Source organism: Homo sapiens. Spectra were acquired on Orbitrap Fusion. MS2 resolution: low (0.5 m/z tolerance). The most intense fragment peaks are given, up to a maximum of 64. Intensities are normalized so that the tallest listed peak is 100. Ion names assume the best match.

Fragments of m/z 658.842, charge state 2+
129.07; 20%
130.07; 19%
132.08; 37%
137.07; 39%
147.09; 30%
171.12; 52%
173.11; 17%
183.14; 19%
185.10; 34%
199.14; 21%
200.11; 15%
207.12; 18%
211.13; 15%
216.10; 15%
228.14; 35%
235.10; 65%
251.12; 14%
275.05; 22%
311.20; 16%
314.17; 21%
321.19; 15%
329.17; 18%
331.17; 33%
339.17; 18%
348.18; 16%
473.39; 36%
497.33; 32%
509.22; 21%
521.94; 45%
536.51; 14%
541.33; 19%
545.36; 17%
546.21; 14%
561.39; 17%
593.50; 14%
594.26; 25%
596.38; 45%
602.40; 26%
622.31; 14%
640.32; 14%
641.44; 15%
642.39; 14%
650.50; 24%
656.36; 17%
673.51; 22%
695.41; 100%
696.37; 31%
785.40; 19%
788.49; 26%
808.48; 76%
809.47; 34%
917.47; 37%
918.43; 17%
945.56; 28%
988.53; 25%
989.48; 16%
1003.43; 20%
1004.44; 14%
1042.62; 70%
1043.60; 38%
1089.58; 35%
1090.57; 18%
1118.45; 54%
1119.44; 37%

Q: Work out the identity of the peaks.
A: y1 (185.10), b2 (275.05), y3-18 (321.19), y3 (339.17), y7(2+) (348.18), y9(2+) (473.39), y5 (497.33), b4 (509.22), y10(2+) (521.94), a5 (594.26), y6 (596.38), b5 (622.31), y7 (695.41), y7 iso1 (696.37), y8 (808.48), y8 iso1 (809.47), y9 (945.56), y10 (1042.62), y10 iso1 (1043.60)

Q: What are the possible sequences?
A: NC[Carbamidomethyl]PHIVVGTPGR[Label:13C(6)15N(4)]
Certainty: firm